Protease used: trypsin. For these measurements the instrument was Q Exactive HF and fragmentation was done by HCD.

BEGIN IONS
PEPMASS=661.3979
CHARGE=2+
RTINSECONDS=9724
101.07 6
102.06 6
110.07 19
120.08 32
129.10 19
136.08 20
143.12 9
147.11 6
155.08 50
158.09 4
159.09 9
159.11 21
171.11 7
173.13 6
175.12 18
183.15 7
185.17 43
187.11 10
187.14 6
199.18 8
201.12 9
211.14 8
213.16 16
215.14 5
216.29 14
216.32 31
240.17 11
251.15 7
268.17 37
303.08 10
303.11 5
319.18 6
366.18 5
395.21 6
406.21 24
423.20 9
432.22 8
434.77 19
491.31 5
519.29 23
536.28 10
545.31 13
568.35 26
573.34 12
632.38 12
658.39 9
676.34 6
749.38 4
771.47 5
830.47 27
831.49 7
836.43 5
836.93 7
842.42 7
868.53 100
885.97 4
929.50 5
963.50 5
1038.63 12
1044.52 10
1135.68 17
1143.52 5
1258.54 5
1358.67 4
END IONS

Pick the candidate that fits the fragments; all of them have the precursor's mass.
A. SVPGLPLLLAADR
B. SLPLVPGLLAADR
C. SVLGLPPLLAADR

Answer: A, SVPGLPLLLAADR. b and y ions that find a matching peak: 12 for A, 5 for B and 7 for C.

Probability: 99%
Ion assignments: 158.09 y1-NH3, 159.11 a2, 175.12 y1, 187.11 b2, 268.17 internal-PGL, 432.22 y4, 434.77 y8^2, 491.31 y9^2, 545.31 y5, 568.35 y11^2, 658.39 y6, 771.47 y7, 868.53 y8, 1038.63 y10, 1135.68 y11